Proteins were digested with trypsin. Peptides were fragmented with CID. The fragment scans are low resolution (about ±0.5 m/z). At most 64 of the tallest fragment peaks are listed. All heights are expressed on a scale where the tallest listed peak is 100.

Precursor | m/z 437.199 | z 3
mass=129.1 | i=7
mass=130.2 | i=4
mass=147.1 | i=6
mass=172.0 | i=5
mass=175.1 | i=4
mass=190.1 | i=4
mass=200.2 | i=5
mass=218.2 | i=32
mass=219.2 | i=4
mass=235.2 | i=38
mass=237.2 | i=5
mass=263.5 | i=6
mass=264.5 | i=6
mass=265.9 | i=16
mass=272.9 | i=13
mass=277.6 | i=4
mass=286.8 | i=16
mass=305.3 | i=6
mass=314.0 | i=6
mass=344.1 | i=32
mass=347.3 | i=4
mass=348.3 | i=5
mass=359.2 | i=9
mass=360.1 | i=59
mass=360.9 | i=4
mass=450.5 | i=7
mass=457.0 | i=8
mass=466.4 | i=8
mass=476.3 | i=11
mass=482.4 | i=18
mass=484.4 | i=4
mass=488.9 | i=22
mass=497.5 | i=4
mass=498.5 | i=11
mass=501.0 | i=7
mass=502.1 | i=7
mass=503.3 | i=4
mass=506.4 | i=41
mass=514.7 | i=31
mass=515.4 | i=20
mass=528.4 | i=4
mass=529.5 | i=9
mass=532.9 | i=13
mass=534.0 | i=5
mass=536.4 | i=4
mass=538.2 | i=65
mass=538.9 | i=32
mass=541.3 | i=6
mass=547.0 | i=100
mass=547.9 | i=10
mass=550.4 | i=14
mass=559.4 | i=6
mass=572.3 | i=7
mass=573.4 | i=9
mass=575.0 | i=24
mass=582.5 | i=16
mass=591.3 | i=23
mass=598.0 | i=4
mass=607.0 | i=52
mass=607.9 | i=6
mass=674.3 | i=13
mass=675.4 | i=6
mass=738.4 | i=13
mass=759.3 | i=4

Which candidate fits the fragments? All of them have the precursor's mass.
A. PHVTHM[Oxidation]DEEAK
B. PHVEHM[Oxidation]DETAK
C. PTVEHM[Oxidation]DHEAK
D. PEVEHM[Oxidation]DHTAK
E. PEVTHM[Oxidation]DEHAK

A, i.e. PHVTHM[Oxidation]DEEAK.

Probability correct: 0.99
Assigned peaks: 129.1 y1-H2O, 147.1 y1, 218.2 y2, 235.2 b2, 286.8 b5²⁺, 347.3 y3, 359.2 y9³⁺ or b9-H2O³⁺, 360.1 b6²⁺, 476.3 y4, 482.4 b8²⁺, 488.9 y8²⁺, 529.5 y9-H2O²⁺, 538.2 y9²⁺, 547.0 b9²⁺, 572.3 b5, 573.4 b10-H2O²⁺, 582.5 b10²⁺, 591.3 y5, 607.0 y10²⁺, 738.4 y6